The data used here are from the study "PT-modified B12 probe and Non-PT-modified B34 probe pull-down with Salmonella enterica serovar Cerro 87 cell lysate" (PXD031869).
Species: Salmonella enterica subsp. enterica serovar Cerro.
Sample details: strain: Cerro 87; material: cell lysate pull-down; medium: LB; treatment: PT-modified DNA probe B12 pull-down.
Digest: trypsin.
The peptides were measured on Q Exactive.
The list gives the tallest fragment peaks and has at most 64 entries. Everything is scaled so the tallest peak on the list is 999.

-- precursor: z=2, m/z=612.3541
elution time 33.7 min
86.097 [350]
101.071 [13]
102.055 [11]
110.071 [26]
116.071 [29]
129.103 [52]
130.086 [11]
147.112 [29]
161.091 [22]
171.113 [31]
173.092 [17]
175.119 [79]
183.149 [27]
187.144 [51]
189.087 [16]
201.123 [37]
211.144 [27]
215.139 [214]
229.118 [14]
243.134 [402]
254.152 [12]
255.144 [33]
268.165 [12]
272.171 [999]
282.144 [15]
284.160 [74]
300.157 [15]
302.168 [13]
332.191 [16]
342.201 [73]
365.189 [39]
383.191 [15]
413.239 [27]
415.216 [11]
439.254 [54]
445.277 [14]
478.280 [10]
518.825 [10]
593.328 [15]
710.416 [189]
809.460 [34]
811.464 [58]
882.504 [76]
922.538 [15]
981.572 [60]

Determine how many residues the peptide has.
11 residues.

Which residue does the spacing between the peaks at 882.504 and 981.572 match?
The residue matching the gap of 99.068 is valine (V), residue mass 99.068.

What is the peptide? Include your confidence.
IEVATPILDPR, 99%

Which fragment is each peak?
175.119 y1 +R | 272.171 y2 +P | 710.416 y6 | 811.464 y7 +T | 882.504 y8 +A | 981.572 y9 +V | 243.134 b2 +IE | 342.201 b3 +V | 413.239 b4 +A | 255.144 y2-NH3 | 593.328 b6-H2O | 215.139 a2 | 171.113 internal VA | 173.092 internal AT | 183.149 internal PI-CO | 201.123 internal EV-CO | 211.144 internal PI | 229.118 internal EV | 282.144 internal EVA-H2O | 300.157 internal EVA | 439.254 internal PILD | 86.097 imm L/I | 102.055 imm E

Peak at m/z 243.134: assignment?
The peak at m/z 243.134 belongs to b2, i.e. the first 2 residues (IE), charge 1+.